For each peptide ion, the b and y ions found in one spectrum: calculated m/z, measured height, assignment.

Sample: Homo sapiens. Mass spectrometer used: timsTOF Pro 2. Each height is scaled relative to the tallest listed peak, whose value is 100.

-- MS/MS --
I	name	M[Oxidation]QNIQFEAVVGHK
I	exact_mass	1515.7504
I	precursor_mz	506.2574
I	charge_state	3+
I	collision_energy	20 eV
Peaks
390.144   12 b3, 440.262   66 y4, 503.228   59 b4, 539.330   91 y5
610.367   86 y6, 621.336   100 y11++, 631.287   98 b5, 739.410   55 y7

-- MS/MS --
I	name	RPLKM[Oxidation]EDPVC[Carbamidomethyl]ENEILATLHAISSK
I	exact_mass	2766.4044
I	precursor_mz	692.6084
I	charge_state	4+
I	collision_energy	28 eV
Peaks
321.177   41 y3, 321.682   48 y6++, 386.213   10 b6++, 443.726   6 b7++
464.267   63 y9++, 505.298   43 y5, 520.809   23 y10++, 541.787   62 b9++
577.351   34 y11++, 641.872   100 y12++, 642.357   48 y6, 642.376   55 b5
686.323   28 b11++, 743.345   71 b12++, 755.441   22 y7, 763.415   38 y14++
807.866   48 b13++, 843.430   42 y15++, 856.489   50 y8, 864.408   66 b14++
886.445   34 b7, 920.950   64 b15++, 927.526   84 y9, 941.491   36 y17++
956.469   48 b16++, 1006.993   35 b17++, 1040.610   43 y10, 1153.694   37 y11

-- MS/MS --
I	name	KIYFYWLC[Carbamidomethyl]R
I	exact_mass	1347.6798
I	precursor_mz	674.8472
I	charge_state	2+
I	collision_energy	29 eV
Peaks
242.186   100 b2, 335.150   93 y2, 552.318   82 b4, 634.313   97 y4
715.381   61 b5, 797.376   80 y5, 901.461   55 b6, 944.445   74 y6
1014.545   64 b7, 1107.508   52 y7, 1174.575   55 b8, 1220.592   67 y8

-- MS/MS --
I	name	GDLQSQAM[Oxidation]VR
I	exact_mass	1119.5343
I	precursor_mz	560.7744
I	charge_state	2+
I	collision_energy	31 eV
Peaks
414.198   78 b4, 421.223   59 y3, 492.260   51 y4, 501.230   57 b5
620.318   62 y5, 700.326   100 b7, 707.350   75 y6, 835.409   74 y7
847.361   42 b8, 948.493   22 y8

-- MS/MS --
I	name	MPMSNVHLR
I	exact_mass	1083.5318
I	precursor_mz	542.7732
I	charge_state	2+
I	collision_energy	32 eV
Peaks
288.203   61 y2, 360.141   51 b3, 425.262   64 y3, 524.330   34 y4
638.373   66 y5, 725.405   100 y6, 856.446   96 y7, 953.499   58 y8

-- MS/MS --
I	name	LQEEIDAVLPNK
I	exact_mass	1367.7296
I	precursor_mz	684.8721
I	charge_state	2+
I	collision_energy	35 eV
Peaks
358.208   43 y3, 371.193   66 b3, 471.293   69 y4, 500.235   61 b4
613.319   53 b5, 641.398   61 y6, 728.346   64 b6, 756.425   79 y7
799.383   80 b7, 869.509   100 y8, 898.452   15 b8, 998.552   63 y9
1127.594   62 y10, 1255.653   73 y11

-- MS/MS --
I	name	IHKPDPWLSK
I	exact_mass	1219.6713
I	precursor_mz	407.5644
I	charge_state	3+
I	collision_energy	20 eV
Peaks
234.145   70 y2, 267.158   55 y4++, 296.166   100 b5++, 379.245   42 b3
554.301   58 y9++, 591.325   54 b5, 630.361   11 y5, 745.388   36 y6
842.441   40 y7

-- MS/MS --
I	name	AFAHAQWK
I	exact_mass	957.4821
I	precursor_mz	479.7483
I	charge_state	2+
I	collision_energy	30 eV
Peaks
333.192   65 y2, 427.209   58 b4, 461.251   30 y3, 498.246   61 b5
532.288   76 y4, 626.305   52 b6, 669.347   74 y5, 740.384   100 y6
812.384   39 b7, 887.452   35 y7